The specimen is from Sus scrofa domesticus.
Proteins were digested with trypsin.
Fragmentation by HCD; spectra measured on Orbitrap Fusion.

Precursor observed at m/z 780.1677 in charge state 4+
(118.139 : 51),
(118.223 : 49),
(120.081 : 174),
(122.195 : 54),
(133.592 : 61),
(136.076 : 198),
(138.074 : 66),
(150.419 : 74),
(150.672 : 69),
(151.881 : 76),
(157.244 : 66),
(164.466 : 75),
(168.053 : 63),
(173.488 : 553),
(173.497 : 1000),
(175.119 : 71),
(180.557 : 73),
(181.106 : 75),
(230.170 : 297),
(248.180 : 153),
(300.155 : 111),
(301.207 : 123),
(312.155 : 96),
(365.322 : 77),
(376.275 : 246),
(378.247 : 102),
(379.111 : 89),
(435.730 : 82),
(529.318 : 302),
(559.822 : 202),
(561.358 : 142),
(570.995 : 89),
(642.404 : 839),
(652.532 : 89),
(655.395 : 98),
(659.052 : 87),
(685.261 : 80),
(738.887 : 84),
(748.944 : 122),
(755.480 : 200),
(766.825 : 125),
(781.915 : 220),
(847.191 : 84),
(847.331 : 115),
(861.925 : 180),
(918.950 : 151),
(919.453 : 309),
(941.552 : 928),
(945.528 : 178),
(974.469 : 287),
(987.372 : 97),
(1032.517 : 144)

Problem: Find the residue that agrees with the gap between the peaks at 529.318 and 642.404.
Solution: Delta = 113.086; match: leucine or isoleucine (L/I) (residue mass 113.084).

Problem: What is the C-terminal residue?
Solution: Arginine, written R.

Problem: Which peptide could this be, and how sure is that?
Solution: (+229.16)-AVELLADIVQNC(+57.02)SLEDSQIEK(+229.16)ER
Certainty: near certain

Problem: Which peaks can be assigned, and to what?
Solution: y1 = 175.12; tag ion = 230.17; internal LAD = 300.16; b1 = 301.21; b3 = 529.32; y7 2+ = 559.82; b4 = 642.40; b5 = 755.48; y11 2+ = 781.92; y12 2+ = 861.93; y13 2+ = 918.95; y13 2+ 13C = 919.45; b7 = 941.55; y14-NH3 2+ = 974.47; y15 2+ = 1032.52

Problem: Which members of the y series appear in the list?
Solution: y1, y7, y11, y12, y13 and y15.

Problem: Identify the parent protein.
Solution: Cytochrome b-c1 complex subunit 1, mitochondrial (UQCRC1, A0A4X1T0P2), residues 151 to 173.

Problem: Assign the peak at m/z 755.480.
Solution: The signal at m/z 755.480 corresponds to b5, namely the first 5 residues (AVELL), charge 1+.

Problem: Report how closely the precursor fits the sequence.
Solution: The m/z calculates to 780.1680, so the error is -0.4 ppm.